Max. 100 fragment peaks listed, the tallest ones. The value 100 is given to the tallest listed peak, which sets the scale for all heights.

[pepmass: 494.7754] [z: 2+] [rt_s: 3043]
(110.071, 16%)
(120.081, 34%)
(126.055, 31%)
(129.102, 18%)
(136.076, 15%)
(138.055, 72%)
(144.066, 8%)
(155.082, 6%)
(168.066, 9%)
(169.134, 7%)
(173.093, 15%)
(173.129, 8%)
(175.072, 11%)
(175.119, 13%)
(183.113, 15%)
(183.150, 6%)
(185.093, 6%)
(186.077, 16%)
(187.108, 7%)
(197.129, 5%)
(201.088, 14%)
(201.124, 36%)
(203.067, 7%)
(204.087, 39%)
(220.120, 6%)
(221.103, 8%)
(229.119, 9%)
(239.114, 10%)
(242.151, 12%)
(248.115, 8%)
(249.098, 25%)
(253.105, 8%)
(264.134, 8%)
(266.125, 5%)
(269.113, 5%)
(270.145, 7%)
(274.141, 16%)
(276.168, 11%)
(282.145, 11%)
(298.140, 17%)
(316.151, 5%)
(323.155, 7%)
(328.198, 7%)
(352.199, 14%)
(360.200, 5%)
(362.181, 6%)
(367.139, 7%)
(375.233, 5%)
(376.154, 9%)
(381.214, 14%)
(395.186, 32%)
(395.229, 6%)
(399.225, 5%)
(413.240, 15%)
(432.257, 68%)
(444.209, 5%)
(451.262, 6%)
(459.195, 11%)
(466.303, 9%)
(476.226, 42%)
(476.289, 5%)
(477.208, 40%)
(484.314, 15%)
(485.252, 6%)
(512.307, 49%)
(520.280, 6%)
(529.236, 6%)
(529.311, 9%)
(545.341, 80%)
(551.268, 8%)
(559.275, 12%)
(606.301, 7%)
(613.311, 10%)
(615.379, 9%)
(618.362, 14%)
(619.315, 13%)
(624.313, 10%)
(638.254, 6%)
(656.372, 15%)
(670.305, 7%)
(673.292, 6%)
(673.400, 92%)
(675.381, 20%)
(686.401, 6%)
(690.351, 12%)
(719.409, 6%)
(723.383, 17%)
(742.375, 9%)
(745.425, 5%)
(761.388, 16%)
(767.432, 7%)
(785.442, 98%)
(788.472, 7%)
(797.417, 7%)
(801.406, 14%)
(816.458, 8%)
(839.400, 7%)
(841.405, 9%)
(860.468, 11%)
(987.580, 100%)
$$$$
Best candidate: DSIQLGVTR (prob. 0.99)
Modifications: none
Chemical formula: C41H73N13O15
Monoisotopic mass: 987.5349 Da
Backbone bonds with an ion: 7 of 8
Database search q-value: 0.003
Protein's organism: Homo sapiens
Neutral mass: 987.536 Da
Order not shown by the fragments: D1-S2
Ions assigned: 175.072: a2, 175.119: y1, 203.067: b2, 276.168: y2, 298.140: b3-H2O, 316.151: b3, 328.198: y6-H2O^2, 375.233: y3, 432.257: y4, 444.209: b4, 545.341: y5, 656.372: y6-NH3, 673.400: y6

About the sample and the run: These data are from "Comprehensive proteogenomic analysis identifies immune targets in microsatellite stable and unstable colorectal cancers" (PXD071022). The sample comes from Homo sapiens. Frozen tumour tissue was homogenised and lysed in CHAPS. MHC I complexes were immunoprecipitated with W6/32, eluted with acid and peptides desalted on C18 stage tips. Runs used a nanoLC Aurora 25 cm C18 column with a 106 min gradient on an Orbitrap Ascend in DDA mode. Recorded for this sample: material: primary tumor tissue (colon); clinical group: colorectal adenocarcinoma; extract: HLA class I peptides (W6/32 immunoprecipitation). No protease was used to prepare these peptides. MS/MS acquired on Orbitrap Ascend.